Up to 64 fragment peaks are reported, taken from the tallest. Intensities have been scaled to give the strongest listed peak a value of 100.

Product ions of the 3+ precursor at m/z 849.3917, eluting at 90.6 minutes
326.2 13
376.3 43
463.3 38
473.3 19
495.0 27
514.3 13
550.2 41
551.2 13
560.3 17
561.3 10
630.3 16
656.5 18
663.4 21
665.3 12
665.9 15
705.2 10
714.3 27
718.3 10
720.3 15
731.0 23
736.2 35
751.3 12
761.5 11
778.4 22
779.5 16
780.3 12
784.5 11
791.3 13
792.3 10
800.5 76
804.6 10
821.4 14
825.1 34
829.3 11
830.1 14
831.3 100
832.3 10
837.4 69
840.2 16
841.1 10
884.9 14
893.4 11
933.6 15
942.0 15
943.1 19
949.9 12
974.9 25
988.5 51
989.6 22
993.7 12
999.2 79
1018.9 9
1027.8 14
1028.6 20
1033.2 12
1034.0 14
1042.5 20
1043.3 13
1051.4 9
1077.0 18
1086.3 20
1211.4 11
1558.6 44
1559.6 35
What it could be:
* [TMT6plex]-EMAS[Phospho]PPEC[Carbamidomethyl]SEMPLDLSSK[TMT6plex], probability 0.99
Modifications: a TMT 6/10/11-plex tag on the N-terminus, phosphorylation on S4, carbamidomethylation on C8 and a TMT 6/10/11-plex tag on K18
Calculated mass: 2545.1557 Da
Error: -1.0 ppm
Share of listed intensity explained: 49%
Species: Homo sapiens
Neutral mass: 2545.153 Da
Stretches of unproven order: E1-P5, P6-E7, S9-E10, P12-L13
Fragment annotation:
m/z 376.3: y1+
m/z 463.3: y2+
m/z 550.2: y3+
m/z 663.4: y4+
m/z 778.4: y5+
m/z 988.5: y7+
m/z 495.0: y7++
m/z 560.3: y8++
m/z 825.1: b5+
m/z 1051.4: b7+
m/z 1211.4: b8+
m/z 714.3: b10++
m/z 1558.6: b11+
m/z 884.9: b13++
m/z 999.2: b15++
m/z 1042.5: b16++
m/z 761.5: y5-NH3+
m/z 630.3: b4-H3PO4+
m/z 665.3: b10-H3PO4++
m/z 731.0: b11-H3PO4++
m/z 893.4: b14-H3PO4++
m/z 933.6: b14-H2O++
m/z 949.9: b15-H3PO4++
m/z 1077.0: b17-H2O++
m/z 993.7: y15++ or b16-H3PO4++
m/z 551.2: y3+ isotope
m/z 989.6: y7+ isotope
m/z 1559.6: b11+ isotope

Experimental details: The biological material was derived from Homo sapiens. The sample: strain: HEK293T; material: cells; extract: phosphopeptide enrichment (Fe-NTA); fraction: 5. Enzyme used for proteolysis: trypsin. Note that the data were acquired on Orbitrap Fusion Lumos with CID fragmentation. Fragments were measured at unit resolution, so match them within 0.5 m/z.